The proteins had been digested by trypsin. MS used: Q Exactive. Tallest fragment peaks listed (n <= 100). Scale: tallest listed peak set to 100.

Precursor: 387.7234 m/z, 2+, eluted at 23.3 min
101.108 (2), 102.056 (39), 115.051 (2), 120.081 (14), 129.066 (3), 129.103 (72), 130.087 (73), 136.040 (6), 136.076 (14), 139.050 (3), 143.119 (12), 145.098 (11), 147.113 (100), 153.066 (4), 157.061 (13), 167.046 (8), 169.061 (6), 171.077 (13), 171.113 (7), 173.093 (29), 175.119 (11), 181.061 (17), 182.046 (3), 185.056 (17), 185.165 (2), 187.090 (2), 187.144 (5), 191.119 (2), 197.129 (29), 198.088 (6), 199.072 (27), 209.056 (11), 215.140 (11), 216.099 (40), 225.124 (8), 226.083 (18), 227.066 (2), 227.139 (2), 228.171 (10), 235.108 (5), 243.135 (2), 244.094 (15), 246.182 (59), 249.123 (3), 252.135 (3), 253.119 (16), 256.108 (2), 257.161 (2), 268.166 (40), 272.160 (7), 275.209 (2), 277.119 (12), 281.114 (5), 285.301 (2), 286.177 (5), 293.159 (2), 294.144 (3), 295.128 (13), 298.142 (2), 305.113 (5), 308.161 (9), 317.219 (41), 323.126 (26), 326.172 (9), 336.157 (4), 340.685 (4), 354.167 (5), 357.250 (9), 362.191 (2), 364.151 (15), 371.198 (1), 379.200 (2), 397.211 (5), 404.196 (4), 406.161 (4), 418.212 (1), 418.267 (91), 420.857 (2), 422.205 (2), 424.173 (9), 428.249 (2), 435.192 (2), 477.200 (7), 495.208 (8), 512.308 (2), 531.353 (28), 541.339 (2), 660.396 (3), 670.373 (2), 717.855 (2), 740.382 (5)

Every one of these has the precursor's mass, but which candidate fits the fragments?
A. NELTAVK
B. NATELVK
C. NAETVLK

A, i.e. NELTAVK.

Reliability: confident
Labelled peaks: {"147.113": "y1", "418.267": "y4", "130.087": "y1-17", "129.103": "y1-18", "246.182": "y2", "317.219": "y3", "268.166": "internal LTA-18", "216.099": "a2", "102.056": "imm. E", "197.129": "internal LT-18", "173.093": "internal TA", "531.353": "y5", "226.083": "b2-18", "244.094": "b2", "143.119": "internal AV-28", "145.098": "internal TA-28", "215.140": "internal LT", "228.171": "y2-18", "225.124": "internal EL-18", "272.160": "internal TAV", "171.113": "internal AV", "286.177": "internal LTA", "187.144": "internal LT-28", "660.396": "y6", "101.108": "imm. K", "227.066": "b2-17", "243.135": "internal EL"}